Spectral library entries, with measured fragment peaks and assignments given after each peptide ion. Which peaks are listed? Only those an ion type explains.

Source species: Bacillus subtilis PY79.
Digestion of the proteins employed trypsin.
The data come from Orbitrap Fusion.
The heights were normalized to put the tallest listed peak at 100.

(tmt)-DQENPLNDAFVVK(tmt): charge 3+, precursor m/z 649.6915
102.06(5) [immonium E]|120.08(18) [immonium F]|230.08(5) [int(ND)]|230.17(40) [whole tag]
301.12(3) [int(NDA)]|317.20(8) [a1]|325.19(5) [int(NPL)]|345.20(4) [b1]
376.28(64) [y1]|440.22(10) [int(PLND)]|473.26(7) [b2]|475.35(52) [y2]
559.33(4) [y8-NH3++]|574.30(3) [a3]|574.41(23) [y3]|602.30(18) [b3]
688.35(9) [a4]|699.32(4) [b4-NH3]|716.34(100) [b4]|721.48(17) [y4]
792.52(4) [y5]|813.40(10) [b5]|898.49(3) [a6]|909.46(4) [b6-NH3]
926.48(8) [b6]|1021.59(6) [y7]|1138.53(5) [b8-NH3]|1155.55(8) [b8]
1226.59(5) [b9]
Match confidence: high